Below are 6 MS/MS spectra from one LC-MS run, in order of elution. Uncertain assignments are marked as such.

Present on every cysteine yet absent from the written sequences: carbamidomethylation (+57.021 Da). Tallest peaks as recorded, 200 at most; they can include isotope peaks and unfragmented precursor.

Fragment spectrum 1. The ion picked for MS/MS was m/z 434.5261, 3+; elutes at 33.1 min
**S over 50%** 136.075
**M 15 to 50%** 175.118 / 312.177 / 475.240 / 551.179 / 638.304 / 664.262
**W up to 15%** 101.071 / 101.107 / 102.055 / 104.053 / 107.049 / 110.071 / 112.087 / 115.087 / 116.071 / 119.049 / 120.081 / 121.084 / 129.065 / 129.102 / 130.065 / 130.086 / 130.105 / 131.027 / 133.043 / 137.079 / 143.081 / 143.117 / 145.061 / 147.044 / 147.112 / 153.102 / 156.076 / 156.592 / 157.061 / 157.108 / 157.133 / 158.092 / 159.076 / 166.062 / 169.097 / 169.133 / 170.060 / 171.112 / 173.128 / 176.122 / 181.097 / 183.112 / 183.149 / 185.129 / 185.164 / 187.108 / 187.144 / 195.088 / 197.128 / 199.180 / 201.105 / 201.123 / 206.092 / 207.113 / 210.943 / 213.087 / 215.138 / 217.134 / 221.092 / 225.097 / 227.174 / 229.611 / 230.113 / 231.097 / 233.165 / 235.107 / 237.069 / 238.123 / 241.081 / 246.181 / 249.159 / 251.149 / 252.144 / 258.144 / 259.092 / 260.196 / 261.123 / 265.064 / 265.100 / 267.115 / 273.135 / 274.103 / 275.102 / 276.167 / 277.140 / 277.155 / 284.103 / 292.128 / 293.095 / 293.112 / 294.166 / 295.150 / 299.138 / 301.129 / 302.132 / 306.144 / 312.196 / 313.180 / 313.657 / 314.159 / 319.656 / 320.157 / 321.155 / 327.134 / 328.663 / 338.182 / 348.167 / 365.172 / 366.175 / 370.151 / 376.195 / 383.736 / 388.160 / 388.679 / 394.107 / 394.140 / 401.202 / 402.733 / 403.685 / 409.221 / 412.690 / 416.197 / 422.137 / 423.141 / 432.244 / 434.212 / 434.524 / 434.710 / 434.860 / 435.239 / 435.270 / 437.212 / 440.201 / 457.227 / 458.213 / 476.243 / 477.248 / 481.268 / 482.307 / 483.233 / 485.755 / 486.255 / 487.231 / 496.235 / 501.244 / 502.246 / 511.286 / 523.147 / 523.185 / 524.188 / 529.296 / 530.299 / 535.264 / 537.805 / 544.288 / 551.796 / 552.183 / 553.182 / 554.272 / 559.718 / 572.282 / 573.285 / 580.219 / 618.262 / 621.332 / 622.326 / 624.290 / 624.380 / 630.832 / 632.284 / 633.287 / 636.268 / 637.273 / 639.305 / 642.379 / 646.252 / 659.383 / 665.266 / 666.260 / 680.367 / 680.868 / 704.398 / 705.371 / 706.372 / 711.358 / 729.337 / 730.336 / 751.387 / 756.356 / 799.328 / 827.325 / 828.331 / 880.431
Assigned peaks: no assignments
Ranking: no confident match

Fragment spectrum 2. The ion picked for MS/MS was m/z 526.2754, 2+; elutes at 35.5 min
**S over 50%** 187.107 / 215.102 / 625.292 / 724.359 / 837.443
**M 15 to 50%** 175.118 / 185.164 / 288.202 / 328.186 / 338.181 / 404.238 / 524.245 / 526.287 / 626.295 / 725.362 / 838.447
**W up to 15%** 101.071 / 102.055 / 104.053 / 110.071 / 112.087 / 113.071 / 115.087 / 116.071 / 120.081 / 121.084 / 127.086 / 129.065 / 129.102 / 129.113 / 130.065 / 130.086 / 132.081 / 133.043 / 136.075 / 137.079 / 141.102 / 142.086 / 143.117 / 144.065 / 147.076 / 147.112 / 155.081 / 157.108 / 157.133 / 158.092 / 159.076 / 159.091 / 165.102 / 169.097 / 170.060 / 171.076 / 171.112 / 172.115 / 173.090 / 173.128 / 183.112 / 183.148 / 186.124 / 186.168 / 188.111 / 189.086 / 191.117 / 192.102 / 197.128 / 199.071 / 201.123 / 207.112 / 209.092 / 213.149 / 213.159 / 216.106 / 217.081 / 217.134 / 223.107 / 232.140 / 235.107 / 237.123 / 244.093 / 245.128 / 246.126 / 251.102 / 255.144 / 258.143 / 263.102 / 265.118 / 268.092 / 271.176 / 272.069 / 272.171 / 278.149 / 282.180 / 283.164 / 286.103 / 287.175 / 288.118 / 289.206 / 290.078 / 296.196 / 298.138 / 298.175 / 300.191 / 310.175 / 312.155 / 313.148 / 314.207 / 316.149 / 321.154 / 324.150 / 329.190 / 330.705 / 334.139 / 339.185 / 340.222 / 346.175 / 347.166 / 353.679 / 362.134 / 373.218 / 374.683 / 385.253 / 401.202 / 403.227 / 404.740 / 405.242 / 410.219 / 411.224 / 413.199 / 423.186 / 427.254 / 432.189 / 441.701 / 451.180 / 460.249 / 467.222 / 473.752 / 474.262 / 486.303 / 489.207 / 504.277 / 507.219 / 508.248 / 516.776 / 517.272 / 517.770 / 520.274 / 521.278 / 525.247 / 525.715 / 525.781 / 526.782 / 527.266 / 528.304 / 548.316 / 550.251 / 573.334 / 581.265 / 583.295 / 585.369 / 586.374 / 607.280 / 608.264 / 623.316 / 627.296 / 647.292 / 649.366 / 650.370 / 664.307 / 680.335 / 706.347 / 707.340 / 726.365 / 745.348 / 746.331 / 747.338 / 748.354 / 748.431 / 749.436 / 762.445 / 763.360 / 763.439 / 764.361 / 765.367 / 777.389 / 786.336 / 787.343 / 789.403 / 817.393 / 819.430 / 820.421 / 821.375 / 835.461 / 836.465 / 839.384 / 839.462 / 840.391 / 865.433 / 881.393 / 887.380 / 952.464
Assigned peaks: 175.118 (y1 +R), 272.171 (y2 +P), 373.218 (y3 +T), 486.303 (y4 +L), 585.369 (y5 +V), 748.431 (y6 +Y), 835.461 (y7 +S), 217.081 (b2 +DT), 157.108 (y1-H2O), 158.092 (y1-NH3), 255.144 (y2-NH3), 460.249 (y8-NH3 2+), 199.071 (b2-H2O), 286.103 (b3-H2O), 189.086 (a2), 517.272 (precursor-H2O 2+), 112.087 (imm. R-NH3), 129.113 (imm. R), 136.075 (imm. Y), 137.079 (imm. Y isotope), 517.770 (precursor-H2O 2+ isotope), 586.374 (y5 isotope), 749.436 (y6 isotope), 836.465 (y7 isotope)
Ranking:
* DTSYVLTPR (confidence 90%)
Share of listed intensity explained: 9%
Protein match: BRISC and BRCA1-A complex member 1 (LOC116302774, A0A6P8IMD6)
Position in protein: 291-299

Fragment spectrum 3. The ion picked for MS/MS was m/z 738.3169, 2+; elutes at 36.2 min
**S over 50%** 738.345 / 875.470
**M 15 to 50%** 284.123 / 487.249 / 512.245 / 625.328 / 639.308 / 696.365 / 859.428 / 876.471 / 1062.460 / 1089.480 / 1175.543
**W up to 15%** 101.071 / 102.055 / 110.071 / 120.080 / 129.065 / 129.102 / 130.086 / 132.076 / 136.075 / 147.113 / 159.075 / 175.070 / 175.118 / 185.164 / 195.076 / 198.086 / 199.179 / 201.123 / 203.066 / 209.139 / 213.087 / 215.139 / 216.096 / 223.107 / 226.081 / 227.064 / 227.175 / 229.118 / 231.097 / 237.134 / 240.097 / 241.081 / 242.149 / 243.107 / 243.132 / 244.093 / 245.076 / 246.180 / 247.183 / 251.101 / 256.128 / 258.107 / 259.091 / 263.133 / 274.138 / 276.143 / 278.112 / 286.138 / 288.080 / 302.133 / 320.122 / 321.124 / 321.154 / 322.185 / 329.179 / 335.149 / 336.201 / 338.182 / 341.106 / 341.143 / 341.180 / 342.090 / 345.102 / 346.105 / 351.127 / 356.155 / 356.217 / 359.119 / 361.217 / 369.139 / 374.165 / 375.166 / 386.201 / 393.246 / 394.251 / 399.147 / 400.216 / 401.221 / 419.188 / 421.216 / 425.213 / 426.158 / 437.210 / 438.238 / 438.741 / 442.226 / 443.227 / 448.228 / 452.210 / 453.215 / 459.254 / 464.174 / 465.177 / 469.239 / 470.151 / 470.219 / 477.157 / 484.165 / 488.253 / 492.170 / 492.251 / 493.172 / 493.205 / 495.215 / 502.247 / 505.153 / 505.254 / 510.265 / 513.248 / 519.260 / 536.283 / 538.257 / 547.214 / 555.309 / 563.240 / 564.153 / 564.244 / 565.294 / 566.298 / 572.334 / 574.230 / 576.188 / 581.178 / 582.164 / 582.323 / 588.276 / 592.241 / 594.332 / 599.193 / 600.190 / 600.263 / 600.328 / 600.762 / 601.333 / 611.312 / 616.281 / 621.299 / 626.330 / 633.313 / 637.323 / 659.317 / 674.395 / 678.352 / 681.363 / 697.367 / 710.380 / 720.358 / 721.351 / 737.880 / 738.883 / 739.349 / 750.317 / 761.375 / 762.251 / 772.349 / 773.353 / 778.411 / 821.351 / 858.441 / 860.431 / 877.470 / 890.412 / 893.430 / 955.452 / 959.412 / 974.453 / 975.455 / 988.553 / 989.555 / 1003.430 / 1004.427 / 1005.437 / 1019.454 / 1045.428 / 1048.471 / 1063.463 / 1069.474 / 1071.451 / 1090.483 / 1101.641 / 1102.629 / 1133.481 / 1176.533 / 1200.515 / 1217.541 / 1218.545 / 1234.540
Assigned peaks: no assignments
Ranking: unknown
Several fragments fit a peptide of similar m/z: DSVLGDEQQGICR [z=2] - 175.118 (y1), 203.066 (b2), 302.133 (b3), 335.149 (y2), 505.254 (y4), 633.313 (y5), 761.375 (y6), 890.412 (y7), 1005.437 (y8), 1062.460 (y9), 1175.543 (y10)

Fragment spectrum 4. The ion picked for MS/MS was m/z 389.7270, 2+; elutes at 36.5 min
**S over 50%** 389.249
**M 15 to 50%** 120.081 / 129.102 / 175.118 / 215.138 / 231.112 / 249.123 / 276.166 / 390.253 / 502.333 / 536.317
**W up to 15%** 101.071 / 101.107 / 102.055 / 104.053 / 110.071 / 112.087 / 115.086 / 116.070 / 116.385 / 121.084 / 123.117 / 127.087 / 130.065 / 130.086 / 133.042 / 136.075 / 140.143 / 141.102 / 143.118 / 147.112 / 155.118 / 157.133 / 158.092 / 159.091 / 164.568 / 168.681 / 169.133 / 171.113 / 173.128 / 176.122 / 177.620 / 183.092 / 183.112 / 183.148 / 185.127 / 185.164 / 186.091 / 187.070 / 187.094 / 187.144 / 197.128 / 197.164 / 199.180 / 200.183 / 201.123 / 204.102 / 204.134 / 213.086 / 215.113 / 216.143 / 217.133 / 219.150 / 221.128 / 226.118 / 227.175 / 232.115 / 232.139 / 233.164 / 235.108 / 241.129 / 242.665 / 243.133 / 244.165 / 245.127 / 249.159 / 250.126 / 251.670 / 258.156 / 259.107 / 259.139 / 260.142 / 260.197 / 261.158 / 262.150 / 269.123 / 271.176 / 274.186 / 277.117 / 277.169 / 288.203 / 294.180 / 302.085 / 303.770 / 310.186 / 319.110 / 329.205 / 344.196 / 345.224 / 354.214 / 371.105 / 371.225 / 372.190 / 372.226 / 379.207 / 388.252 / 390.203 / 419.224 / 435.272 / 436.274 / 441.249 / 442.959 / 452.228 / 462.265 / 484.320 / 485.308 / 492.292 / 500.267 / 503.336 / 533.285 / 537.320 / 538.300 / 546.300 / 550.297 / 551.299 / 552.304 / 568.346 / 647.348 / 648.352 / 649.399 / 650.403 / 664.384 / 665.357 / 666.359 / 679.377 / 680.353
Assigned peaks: no assignments
Ranking: unidentified

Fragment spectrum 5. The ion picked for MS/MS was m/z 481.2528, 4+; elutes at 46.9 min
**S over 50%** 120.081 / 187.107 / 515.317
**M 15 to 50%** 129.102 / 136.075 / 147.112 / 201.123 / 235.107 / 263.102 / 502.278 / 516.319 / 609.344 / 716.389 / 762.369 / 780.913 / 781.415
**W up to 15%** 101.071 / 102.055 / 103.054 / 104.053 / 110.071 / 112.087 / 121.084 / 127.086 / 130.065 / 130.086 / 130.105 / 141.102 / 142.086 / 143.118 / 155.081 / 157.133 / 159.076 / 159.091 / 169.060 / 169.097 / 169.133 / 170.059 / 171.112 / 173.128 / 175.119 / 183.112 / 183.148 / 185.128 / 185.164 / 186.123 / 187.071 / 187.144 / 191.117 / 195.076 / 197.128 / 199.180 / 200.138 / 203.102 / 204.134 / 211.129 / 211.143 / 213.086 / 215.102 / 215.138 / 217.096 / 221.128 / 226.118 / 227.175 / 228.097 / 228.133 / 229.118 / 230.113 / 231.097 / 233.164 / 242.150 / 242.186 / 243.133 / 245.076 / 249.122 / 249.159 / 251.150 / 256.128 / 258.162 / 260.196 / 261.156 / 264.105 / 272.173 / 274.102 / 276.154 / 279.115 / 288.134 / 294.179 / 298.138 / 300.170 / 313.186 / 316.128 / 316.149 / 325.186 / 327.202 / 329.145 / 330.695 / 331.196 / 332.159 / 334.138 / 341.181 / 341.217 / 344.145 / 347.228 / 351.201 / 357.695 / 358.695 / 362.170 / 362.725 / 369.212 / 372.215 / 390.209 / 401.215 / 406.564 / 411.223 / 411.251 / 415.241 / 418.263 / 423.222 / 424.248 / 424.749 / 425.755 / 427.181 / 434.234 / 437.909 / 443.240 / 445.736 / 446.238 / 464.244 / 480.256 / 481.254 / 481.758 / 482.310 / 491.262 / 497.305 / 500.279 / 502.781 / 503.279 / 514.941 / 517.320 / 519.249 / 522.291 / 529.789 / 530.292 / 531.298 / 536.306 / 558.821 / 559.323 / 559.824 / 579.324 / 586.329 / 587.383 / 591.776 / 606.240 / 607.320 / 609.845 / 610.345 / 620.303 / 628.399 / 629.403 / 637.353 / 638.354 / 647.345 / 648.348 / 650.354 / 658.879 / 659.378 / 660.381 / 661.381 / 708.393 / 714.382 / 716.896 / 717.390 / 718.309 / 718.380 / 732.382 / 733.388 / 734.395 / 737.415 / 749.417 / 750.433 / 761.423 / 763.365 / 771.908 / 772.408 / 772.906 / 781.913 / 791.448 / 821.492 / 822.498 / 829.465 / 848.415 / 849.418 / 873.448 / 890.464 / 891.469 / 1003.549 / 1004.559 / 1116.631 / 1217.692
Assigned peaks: no assignments
Ranking: no reliable match

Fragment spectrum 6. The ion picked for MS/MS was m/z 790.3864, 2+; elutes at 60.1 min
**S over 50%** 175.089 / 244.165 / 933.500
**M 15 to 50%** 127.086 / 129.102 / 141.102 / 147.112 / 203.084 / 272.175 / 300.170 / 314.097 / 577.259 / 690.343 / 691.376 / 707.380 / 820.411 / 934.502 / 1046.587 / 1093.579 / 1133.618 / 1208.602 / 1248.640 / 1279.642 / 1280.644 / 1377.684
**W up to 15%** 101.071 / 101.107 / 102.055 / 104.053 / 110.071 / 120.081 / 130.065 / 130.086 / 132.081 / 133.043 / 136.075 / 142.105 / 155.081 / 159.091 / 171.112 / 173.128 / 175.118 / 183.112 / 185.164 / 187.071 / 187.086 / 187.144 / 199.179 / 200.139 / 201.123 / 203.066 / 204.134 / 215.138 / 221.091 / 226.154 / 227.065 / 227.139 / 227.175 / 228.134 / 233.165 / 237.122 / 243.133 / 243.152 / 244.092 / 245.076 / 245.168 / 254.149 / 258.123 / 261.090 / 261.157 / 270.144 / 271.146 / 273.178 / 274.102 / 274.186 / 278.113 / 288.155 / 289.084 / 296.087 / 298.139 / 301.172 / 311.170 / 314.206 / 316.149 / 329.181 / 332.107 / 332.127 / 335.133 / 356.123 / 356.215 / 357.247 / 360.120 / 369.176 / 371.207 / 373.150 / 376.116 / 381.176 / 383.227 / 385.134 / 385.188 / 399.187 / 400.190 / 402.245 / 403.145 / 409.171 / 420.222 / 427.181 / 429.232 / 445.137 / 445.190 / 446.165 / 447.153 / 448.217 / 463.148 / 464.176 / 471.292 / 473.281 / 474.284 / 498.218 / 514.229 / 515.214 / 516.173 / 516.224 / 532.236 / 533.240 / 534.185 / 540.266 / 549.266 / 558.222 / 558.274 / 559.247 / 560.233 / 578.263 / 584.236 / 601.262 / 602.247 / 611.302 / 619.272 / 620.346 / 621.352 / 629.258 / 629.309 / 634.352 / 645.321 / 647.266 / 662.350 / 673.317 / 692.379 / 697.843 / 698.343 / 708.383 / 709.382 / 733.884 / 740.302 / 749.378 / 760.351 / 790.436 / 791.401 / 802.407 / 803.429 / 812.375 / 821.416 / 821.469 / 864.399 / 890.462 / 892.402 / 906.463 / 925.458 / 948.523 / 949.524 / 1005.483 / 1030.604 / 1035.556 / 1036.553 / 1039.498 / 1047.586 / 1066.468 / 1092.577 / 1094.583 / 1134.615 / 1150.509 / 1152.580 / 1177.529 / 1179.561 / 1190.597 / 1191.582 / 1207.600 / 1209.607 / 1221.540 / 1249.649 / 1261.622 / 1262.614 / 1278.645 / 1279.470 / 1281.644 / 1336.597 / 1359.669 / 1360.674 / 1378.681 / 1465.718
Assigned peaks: no assignments
Ranking: no confident match

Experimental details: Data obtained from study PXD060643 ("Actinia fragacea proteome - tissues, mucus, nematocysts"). Species sampled: Actinia fragacea. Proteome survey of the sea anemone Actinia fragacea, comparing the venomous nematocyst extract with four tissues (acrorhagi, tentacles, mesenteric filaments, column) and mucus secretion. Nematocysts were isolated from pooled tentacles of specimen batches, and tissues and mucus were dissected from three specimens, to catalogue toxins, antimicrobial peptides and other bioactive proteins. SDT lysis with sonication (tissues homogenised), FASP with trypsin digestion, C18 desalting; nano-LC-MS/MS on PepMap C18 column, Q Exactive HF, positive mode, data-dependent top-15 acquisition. Sample conditions: material: nematocysts; extract: SDT buffer protein extract, trypsin digest. The digesting enzyme was trypsin. Instrument = Q Exactive HF.